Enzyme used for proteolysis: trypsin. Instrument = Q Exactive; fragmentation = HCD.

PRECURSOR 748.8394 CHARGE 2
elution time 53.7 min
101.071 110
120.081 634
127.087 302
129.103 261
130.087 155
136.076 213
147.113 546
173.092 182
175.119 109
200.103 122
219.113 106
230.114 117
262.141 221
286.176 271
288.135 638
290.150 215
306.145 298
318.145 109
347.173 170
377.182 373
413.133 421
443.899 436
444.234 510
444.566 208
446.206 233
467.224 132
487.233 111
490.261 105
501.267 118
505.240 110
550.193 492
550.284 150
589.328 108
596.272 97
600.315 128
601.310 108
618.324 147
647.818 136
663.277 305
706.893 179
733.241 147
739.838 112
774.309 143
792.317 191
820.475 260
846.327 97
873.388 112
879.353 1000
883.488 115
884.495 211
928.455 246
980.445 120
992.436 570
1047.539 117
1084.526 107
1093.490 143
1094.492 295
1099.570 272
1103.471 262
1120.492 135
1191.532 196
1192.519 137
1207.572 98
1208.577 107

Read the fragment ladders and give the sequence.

In neutral form, the 2+ precursor at m/z 748.8394 has a mass of 1495.664 Da.

y ladder, read from the C-terminal end, beginning with water plus a proton (19.018):
y1 147.113: +128.095 = K
y2 262.141: +115.028 = D
y3 413.133: +150.992 = C(+47.98)
y4 550.193: +137.060 = H
y5 663.277: +113.084 = L/I
y6 792.317: +129.040 = E
y7 879.353: +87.036 = S
y8 992.436: +113.083 = L/I
y9 1120.492: +128.056 = Q
y10 1191.532: +71.040 = A
From the last y ion up to MH+: 305.14 = a gap (residues unknown)

The b series goes from the N-terminus, and its starting value is a proton (1.007):
b? 306.145: +305.138 = a gap (residues unknown)
b? 377.182: +71.037 = A
b? 505.240: +128.058 = Q
b? 618.324: +113.084 = L/I

Combined: <gap 305.138>AQLSELHC[Trioxidation]DK. These steps give only the mass of each gap. L stands for leucine or isoleucine, which have the same mass.

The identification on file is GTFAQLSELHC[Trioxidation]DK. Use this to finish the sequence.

305.138 = GTF (calculated 305.138)
Peptide mass: 1495.661 Da (calculated).

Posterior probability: 0.90
Identified fragments: Imm-Q = 101.071, Imm-F = 120.081, y1-18 = 129.103, y1-17 = 130.087, y1 = 147.113, AQ internal = 200.103, FA internal = 219.113, y2 = 262.141, b3-18 = 288.135, b3 = 306.145, FAQ internal = 347.173, b4 = 377.182, y3 = 413.133, SELH internal = 467.224, b5-18 = 487.233, b5 = 505.240, y4 = 550.193, y10^2+ = 596.272, b6-18 = 600.315, b6 = 618.324, y5 = 663.277, prec-18^2+ = 739.838, y6-18 = 774.309, y6 = 792.317, y7 = 879.353, y8 = 992.436, y9-17 = 1103.471, y9 = 1120.492, y10 = 1191.532